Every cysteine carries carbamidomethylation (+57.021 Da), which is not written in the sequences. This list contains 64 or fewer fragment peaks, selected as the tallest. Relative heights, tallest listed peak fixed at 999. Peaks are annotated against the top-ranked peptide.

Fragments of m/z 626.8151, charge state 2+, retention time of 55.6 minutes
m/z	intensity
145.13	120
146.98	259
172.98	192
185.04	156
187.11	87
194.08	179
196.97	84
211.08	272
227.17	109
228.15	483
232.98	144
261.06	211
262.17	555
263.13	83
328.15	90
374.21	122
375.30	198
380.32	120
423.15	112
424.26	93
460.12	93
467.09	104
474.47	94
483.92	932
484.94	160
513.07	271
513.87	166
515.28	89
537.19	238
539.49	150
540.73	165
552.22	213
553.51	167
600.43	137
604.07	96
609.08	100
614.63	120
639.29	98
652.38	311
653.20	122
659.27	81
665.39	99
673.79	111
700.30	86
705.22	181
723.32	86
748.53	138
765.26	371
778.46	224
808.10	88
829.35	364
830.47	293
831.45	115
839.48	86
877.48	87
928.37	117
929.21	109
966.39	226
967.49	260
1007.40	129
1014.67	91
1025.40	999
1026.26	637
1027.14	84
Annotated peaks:
- y1, 146.98
- y4, 537.19
- y5, 652.38
- y6, 765.26
- y7, 928.37
- y8, 1025.40
- b2, 228.15
- y8-H2O, 1007.40
- b2-NH3, 211.08
- a4, 460.12
- y5 iso1, 653.20
- y8 iso1, 1026.26
Possible peptides:
1) VQPYLDDFQK, 95%
Monoisotopic mass: 1251.6136 Da | Bond coverage: 6 of 9 | Measured neutral mass: 1251.616 Da

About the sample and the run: Cleavage enzyme: trypsin. These are HCD spectra acquired on Orbitrap Fusion. Expect fragment mass errors of up to 0.5 m/z.